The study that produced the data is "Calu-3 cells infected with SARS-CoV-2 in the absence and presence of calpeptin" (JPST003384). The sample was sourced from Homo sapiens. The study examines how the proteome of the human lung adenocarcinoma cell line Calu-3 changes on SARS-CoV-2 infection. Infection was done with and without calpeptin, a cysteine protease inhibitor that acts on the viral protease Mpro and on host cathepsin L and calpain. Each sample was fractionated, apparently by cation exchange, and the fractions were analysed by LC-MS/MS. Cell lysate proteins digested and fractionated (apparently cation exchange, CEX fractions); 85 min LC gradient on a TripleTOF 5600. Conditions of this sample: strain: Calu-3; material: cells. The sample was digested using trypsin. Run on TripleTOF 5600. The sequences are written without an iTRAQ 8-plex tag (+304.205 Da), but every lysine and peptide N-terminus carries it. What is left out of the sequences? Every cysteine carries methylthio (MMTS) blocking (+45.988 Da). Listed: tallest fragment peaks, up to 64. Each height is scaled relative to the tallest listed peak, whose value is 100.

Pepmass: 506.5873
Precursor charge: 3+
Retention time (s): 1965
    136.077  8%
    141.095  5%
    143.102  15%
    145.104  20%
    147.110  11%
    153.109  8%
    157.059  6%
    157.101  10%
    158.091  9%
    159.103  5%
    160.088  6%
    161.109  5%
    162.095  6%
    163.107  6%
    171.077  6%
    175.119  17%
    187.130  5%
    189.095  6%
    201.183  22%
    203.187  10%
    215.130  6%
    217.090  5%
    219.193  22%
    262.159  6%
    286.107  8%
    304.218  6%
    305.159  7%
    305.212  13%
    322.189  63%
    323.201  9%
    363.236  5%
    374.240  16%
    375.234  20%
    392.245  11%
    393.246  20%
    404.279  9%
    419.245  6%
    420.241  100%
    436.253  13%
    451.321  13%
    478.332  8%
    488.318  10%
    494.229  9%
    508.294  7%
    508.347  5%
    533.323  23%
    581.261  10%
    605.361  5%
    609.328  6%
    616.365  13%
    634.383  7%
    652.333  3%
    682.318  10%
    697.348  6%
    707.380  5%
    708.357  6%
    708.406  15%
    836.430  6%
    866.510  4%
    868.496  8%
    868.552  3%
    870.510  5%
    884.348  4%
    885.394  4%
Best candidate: DITSDTSGDFR
How sure: very high
Modifications: only the fixed ones
Elemental formula: C56[13C]7H100N17[15N]O25
Monoisotopic mass: 1516.7312 Da
Error: +5.8 ppm
Bond coverage: 8 of 10
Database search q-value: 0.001
Precursor neutral mass: 1516.740 Da
Residues the ladder does not order: S4-D5, G8-D9
Annotated peaks:
- y1, 175.12
- y2, 322.19
- y4, 494.23
- y5, 581.26
- y6, 682.32
- b1, 420.24
- b2, 533.32
- b3, 634.38
- b5, 836.43
- y1-NH3, 158.09
- y2-NH3, 305.16
- b3-H2O, 616.37
- a1, 392.25
- tag ion, 305.21